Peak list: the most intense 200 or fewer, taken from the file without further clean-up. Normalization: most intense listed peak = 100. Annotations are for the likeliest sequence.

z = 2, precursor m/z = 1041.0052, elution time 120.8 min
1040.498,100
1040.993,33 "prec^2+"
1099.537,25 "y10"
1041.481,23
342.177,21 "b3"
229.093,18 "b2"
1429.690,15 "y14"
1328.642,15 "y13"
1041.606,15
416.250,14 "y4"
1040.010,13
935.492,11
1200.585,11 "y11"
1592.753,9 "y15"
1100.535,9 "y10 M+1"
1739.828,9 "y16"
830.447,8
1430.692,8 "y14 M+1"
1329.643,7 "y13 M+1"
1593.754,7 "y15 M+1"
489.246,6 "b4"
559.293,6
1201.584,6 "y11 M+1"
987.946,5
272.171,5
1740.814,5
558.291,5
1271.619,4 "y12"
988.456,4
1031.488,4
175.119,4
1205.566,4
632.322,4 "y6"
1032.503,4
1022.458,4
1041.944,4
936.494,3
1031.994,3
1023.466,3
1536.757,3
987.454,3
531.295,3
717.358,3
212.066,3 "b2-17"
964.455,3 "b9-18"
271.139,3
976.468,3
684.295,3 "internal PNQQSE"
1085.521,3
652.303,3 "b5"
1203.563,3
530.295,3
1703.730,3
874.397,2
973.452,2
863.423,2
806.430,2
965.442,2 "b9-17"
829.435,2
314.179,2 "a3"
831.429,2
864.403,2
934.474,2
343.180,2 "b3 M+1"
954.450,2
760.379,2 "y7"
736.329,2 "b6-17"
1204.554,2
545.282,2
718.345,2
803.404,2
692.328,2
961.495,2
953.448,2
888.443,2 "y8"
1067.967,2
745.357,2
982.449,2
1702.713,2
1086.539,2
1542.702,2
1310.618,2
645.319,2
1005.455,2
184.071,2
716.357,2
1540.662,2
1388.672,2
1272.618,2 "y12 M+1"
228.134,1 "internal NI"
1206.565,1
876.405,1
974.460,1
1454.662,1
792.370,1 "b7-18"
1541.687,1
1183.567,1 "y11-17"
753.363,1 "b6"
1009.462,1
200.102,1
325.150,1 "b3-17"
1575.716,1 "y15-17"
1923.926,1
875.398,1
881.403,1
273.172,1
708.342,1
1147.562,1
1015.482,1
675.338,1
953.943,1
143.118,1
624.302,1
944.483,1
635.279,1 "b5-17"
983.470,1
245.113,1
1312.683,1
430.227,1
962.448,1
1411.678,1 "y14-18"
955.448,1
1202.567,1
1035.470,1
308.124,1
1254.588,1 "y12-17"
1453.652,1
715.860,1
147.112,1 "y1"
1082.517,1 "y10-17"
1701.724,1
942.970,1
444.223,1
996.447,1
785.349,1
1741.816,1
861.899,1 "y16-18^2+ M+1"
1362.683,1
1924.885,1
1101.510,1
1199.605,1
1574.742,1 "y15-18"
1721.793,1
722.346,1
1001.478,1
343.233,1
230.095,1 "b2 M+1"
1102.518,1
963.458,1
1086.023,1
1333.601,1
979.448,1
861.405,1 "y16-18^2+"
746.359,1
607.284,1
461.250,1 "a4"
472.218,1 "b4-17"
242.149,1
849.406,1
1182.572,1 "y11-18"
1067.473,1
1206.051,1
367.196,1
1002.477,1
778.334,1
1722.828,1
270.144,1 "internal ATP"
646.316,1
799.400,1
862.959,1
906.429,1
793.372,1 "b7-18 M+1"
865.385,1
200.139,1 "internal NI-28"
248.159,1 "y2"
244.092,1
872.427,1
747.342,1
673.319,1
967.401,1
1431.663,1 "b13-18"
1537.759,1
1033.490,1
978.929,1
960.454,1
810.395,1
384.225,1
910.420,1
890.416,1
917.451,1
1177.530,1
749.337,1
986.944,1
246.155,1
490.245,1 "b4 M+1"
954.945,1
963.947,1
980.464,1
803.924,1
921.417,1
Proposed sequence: NNIFYTGATPNQQSEPATK (confidence 99%)
Precursor mass error: +4.7 ppm
Bonds covered: 14 of 18
Specificity: one end was not made by the enzyme
Residues the ladder does not order: P10-N11, S14-E15, P16-A17

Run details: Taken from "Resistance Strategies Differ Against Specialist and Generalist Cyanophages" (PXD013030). Recorded for this sample: organism: Synechococcus; treatment: cyanophage infection. Proteolysis was carried out with trypsin. Run on Q Exactive, fragmented with HCD.